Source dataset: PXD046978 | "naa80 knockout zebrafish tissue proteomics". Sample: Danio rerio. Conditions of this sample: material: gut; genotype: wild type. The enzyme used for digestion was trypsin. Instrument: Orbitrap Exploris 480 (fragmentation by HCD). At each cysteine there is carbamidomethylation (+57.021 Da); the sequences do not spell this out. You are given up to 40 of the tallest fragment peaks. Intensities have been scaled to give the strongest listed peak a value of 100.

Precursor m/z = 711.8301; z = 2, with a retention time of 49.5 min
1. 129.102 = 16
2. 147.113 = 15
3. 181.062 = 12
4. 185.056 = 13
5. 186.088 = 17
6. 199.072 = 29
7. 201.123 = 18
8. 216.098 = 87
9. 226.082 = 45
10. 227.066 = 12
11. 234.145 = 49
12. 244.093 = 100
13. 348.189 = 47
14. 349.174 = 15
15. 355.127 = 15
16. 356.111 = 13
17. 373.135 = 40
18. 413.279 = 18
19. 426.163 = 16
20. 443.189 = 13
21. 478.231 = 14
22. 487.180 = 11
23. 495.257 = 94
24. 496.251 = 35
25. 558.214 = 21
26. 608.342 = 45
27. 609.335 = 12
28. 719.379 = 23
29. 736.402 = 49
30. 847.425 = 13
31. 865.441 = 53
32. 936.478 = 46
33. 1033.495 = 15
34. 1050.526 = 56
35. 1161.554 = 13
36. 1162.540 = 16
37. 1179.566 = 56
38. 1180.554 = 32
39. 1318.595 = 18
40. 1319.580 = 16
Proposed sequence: NEENAEQIFNSK (99%)
Mods: none | Elemental formula: C59H91N17O24 | Mass error: +2.4 ppm | Explained intensity: 81% | Backbone bonds with an ion: 10 of 11 | Source protein: Protein disulfide-isomerase A2 isoform X1 (pdia2, A0AC58HIL2) | Precursor neutral mass: 1421.646 Da | Cleavage: one end was not made by the enzyme
Marked peaks: y1 147.113, y2 234.145, y3 348.189, y4 495.257, y5 608.342, y6 736.402, y7 865.441, y8 936.478, y9 1050.526, y10 1179.566, b2 244.093, b3 373.135, b4 487.180, b5 558.214, y1-H2O 129.102, y4-NH3 478.231, y6-NH3 719.379, y7-H2O 847.425, y9-NH3 1033.495, y10-H2O 1161.554, y10-NH3 1162.540, b2-H2O 226.082, b2-NH3 227.066, b3-H2O 355.127, b3-NH3 356.111, a2 216.098, int. NA 186.088, int. NAEQ 443.189